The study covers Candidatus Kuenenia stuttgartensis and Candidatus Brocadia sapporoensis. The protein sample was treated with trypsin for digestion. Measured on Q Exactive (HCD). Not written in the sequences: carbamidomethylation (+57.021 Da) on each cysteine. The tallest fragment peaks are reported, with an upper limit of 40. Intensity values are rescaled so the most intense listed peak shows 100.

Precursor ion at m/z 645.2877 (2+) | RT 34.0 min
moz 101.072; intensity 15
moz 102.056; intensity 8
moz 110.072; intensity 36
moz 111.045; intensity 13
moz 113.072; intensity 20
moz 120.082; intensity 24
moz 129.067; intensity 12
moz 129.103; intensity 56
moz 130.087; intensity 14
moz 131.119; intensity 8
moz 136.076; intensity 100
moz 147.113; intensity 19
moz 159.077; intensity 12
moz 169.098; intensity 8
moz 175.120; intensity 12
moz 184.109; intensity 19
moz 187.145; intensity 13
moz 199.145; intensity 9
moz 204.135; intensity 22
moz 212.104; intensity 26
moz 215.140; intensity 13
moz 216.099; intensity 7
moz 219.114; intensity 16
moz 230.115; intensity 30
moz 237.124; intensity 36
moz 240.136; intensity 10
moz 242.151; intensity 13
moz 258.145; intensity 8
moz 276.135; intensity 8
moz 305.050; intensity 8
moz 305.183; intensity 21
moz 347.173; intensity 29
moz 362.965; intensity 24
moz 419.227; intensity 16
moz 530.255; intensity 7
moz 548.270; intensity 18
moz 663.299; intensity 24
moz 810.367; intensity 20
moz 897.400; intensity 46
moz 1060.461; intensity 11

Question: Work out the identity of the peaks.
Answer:
ion	m/z
a2+	101.072
E immonium	102.056
F immonium	120.082
b2+	129.067
y1-H2O+	129.103
y1-NH3+	130.087
Y immonium	136.076
y1+	147.113
int GT	159.077
y2+	204.135
b3-H2O+	212.104
int NT	216.099
b3+	230.115
y3+	305.183
y4+	419.227
y5-H2O+	530.255
y5+	548.270
y6+	663.299
y7+	810.367
y8+	897.400
y9+	1060.461

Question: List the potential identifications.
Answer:
1. AGTYSFDENTGK (99%)